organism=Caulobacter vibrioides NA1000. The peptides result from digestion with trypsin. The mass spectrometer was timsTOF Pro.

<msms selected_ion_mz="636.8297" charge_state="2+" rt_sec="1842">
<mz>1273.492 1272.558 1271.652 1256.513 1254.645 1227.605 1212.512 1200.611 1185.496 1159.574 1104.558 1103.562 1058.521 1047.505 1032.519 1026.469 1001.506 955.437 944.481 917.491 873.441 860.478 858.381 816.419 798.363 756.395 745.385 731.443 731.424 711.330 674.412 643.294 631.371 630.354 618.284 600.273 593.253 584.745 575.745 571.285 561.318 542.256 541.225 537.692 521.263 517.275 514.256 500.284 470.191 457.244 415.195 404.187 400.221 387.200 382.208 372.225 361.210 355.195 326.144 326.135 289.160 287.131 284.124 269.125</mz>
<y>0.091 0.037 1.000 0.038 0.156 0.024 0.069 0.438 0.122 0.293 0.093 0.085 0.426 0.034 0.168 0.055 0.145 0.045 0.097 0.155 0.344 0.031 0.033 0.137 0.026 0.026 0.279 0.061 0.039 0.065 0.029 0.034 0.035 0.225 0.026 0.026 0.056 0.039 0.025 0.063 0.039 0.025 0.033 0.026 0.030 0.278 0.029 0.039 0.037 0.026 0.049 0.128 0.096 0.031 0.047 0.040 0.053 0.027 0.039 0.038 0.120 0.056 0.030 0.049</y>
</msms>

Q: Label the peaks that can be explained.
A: y3 +GGR (289.160), y4 +D (404.187), y5 +L (517.275), y6 +I (630.354), y7 +D (745.385), y8 +A (816.419), y9 +G (873.441), y10 +A (944.481), y11 +G (1001.506), y12 +G (1058.521), y13 +T (1159.574), b5 (400.221), b6 +G (457.244), b8 +AD (643.294), b9 +I (756.395), y13-H2O^2+ (571.285), b5-H2O (382.208), a5 (372.225)

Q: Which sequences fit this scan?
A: LTGGAGADILDGGR
Est. probability: 99%
Other contenders: none
Likely co-fragmented peptide: APADGEGLSIDVK, 2+, precursor 636.33. Ions: y3 (361.210), b6 (541.225), y6 (674.412), b8 (711.330), b9 (798.363), y8 (860.478), y9 (917.491), b11 (1026.469), y10 (1032.519), y11 (1103.562), y12 (1200.611)